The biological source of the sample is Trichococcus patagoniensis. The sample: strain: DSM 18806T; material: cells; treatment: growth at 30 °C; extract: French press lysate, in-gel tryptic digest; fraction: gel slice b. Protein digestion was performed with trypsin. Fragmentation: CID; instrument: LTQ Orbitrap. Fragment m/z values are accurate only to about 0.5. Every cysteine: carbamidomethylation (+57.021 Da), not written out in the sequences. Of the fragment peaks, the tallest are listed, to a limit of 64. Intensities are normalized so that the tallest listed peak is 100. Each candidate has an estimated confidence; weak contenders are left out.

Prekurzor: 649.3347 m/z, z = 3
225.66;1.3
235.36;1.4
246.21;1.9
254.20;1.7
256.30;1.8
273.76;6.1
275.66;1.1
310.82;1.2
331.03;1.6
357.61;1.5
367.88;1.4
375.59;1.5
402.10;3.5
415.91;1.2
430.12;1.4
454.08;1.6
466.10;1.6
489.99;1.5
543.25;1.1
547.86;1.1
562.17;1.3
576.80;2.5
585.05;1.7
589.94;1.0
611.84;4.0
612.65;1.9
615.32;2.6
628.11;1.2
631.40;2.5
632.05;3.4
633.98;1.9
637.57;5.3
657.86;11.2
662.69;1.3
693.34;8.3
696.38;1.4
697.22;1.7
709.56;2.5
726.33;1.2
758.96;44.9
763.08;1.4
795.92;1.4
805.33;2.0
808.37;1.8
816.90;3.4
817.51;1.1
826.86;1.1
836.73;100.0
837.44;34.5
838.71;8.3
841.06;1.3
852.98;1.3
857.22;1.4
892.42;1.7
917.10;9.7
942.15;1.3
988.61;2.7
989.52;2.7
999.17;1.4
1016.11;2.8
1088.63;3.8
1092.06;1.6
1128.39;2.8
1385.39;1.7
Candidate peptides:
1. LCGVMAGELGEDINLAKR [99%]
Calculated monoisotopic mass: 1944.9761 Da; Mass error: +3.2 ppm; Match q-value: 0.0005; Protein match: Ribonuclease Y (rny, A0A2T5ILG4); Residues: 345-362
What each peak is: b2 at 273.76; a4 at 402.10; y17+++ at 611.84; b6 at 632.05; y12++ at 657.86; y13++ at 693.34; y14++ at 758.96; y16++ at 836.73; y17++ at 917.10; y10 at 1128.39